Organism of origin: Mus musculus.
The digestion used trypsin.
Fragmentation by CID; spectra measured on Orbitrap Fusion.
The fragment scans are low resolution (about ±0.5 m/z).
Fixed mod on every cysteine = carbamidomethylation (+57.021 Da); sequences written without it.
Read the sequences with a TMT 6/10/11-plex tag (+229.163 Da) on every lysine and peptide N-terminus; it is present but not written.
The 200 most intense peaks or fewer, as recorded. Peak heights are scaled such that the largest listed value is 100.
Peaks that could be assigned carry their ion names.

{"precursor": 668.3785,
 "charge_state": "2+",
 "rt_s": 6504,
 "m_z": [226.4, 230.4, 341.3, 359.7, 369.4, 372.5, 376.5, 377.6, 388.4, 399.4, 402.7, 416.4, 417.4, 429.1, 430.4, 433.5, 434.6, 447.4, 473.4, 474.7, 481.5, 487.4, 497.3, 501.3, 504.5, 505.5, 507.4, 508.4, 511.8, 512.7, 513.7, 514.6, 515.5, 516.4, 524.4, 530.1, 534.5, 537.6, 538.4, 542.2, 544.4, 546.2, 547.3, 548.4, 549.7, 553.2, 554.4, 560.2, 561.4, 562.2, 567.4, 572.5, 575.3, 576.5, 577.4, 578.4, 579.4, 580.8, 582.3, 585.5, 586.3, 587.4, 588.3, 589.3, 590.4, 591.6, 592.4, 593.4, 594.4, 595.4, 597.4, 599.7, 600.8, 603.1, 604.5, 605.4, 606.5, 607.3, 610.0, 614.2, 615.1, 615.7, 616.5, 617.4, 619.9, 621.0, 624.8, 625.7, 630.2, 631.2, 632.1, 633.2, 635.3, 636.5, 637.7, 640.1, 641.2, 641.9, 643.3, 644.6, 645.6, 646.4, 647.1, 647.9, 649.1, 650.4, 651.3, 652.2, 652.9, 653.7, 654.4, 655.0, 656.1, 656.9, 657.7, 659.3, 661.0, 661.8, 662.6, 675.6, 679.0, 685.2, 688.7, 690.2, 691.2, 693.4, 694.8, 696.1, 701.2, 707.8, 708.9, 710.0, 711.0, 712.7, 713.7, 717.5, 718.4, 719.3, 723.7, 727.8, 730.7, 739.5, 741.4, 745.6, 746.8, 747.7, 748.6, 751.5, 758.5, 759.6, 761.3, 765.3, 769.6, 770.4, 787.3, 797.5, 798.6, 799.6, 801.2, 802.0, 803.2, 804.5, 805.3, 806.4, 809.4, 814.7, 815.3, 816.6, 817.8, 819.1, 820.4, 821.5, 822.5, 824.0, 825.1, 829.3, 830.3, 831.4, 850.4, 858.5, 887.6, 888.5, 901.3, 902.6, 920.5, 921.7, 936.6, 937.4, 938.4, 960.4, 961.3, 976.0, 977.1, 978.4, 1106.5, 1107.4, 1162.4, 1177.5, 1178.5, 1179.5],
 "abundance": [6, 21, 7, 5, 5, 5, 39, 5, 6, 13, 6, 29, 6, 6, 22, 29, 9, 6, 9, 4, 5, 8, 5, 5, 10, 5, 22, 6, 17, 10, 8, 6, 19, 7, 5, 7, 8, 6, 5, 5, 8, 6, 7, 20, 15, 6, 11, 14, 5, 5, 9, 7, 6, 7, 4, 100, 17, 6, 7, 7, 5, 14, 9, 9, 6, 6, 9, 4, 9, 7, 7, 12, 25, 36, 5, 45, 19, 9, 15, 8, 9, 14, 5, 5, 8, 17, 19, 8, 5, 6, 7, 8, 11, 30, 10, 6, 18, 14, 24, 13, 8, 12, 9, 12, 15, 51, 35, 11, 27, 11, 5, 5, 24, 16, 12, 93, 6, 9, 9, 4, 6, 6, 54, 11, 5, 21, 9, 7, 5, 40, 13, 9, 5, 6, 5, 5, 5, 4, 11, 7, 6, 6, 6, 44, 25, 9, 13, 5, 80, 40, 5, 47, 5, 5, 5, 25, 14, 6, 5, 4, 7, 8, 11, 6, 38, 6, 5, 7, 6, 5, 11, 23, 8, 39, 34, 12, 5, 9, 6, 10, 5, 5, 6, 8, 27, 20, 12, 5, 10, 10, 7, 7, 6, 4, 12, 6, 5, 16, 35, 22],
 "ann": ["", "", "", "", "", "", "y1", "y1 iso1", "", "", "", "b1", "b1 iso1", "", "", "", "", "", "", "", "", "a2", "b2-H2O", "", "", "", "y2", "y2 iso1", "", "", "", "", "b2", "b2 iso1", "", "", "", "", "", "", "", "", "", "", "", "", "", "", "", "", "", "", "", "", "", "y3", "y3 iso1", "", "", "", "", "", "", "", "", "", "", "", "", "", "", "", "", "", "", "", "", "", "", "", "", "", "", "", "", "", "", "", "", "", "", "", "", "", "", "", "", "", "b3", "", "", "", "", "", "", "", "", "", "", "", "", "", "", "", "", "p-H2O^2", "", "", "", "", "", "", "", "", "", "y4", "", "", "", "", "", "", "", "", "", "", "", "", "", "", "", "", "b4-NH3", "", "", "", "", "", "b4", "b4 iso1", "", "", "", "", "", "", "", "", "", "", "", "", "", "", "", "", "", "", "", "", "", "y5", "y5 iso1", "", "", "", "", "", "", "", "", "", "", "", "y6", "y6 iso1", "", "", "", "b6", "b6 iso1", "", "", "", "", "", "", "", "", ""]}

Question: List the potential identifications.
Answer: WVQDAMK (98%)

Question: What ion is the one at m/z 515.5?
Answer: m/z 515.5 is identified as b2, representing the first 2 residues (WV), charge 1+.